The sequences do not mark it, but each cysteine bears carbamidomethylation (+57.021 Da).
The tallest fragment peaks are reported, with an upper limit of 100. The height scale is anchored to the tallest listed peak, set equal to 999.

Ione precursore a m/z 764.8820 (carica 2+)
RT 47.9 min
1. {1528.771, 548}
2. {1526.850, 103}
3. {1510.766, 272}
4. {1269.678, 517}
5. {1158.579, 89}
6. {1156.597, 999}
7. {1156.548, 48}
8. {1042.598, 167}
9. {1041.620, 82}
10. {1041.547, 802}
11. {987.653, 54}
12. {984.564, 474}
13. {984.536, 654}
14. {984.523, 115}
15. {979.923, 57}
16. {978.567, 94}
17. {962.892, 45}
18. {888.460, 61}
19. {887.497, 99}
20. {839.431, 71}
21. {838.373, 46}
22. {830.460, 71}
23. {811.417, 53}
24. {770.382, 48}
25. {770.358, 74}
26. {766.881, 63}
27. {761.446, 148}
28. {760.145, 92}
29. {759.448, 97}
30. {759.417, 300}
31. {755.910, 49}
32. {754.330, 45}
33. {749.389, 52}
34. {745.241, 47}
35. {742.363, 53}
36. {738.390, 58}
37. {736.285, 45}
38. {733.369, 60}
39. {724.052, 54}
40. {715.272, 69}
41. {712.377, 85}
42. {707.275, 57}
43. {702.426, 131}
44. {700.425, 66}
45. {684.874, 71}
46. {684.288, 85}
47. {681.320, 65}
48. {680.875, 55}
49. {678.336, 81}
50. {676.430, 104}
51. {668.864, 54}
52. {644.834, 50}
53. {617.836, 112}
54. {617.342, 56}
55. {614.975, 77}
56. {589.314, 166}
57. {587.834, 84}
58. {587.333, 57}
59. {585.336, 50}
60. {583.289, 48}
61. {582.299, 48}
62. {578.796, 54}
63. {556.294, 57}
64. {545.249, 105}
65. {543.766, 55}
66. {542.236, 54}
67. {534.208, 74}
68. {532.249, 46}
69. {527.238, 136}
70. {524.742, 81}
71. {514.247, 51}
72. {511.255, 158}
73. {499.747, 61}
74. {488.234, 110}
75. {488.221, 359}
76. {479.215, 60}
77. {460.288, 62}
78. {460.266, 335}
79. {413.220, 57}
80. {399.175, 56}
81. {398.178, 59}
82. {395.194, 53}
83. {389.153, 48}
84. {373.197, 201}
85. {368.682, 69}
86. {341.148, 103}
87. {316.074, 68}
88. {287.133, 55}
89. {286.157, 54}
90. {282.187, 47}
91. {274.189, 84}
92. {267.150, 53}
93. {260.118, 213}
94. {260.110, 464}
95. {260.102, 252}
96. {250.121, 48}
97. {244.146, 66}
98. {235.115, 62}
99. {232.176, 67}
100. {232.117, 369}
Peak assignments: 274.189 (y2) | 460.266 (y3) | 589.314 (y4) | 759.417 (y6) | 830.460 (y7) | 887.497 (y8) | 984.523 (y9) | 1041.547 (y10) | 1156.597 (y11) | 578.796 (y11++) | 1269.678 (y12) | 684.874 (y13++) | 260.110 (b2) | 373.197 (b3) | 488.221 (b4) | 545.249 (b5) | 770.358 (b8) | 527.238 (b5-H2O) | 681.320 (b7-H2O) | 232.117 (a2) | 742.363 (a8) | 1528.771 (precursor)
What it could be:
#1 CVLDGPGAGIEWVR	0.99
Modified residues: only the fixed ones
Molecular formula: C67H105N19O20S
Monoisotopic mass: 1527.7504 Da
Precursor mass error: -0.6 ppm
Explained intensity: 46%
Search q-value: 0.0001
Neutral mass: 1527.749 Da
Residues whose order the peaks leave open: G9-I10, V13-R14

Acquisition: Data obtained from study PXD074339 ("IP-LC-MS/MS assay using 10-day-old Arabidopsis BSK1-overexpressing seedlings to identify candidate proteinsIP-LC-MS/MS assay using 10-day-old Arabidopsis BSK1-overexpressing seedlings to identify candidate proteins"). Sample source (organism): Arabidopsis thaliana. Recorded for this sample: material: seedlings; time: 10 days; extract: anti-GFP immunoprecipitation. Digested with trypsin. Note that the data were acquired on timsTOF Pro with CID fragmentation.